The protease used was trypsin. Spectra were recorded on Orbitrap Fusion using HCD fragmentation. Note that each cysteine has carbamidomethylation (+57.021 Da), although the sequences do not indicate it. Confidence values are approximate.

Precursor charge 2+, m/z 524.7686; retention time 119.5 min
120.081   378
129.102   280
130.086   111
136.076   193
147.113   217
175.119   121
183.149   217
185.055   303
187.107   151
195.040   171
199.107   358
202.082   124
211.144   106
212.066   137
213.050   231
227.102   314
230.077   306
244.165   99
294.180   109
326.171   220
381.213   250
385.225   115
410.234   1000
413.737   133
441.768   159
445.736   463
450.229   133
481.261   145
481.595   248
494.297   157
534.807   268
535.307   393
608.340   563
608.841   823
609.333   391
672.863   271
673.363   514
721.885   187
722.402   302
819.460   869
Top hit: DNPLDISFK (low); else DNPLEVSFK (low)
The fragments do not clearly separate these candidates.
Fragment assignments, assuming the first: {"120.081": "F immonium", "129.102": "y1-H2O", "130.086": "y1-NH3", "147.113": "y1", "202.082": "a2", "212.066": "b2-H2O", "213.050": "b2-NH3", "230.077": "b2", "294.180": "y2", "326.171": "int PLD", "381.213": "y3", "410.234": "y7++", "494.297": "y4", "722.402": "y6", "819.460": "y7"}